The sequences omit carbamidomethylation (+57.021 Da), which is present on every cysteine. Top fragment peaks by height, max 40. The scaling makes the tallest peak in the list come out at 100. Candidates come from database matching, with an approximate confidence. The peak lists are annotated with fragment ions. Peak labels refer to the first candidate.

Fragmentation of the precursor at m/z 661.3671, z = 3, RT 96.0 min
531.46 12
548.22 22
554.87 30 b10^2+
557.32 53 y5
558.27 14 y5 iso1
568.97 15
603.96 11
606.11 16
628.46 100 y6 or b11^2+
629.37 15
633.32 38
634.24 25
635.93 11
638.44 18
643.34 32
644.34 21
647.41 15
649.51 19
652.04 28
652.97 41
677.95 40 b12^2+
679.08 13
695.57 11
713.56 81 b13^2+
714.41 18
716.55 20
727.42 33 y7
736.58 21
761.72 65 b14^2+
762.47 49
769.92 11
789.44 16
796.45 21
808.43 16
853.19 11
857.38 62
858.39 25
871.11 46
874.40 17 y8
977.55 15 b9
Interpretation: ILKEHDVAAMFVAPTAIR
How sure: 90%
Mods: none
Elemental formula: C90H148N24O24S
Monoisotopic mass: 1981.0819 Da
Mass error: -1.2 ppm
Share of listed intensity explained: 40%
Neutral mass: 1981.079 Da
Order not fixed by the main ion series: I1-A9, T15-R18

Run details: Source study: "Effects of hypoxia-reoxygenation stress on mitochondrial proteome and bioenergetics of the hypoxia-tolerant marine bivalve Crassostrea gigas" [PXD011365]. The specimen is from Magallana gigas. Experimental condition: material: gill mitochondria; extract: phosphoprotein-enriched mitochondrial proteins. The peptides come from proteins digested with trypsin. Ions fragmented via CID. MS2 resolution: low (0.5 m/z tolerance).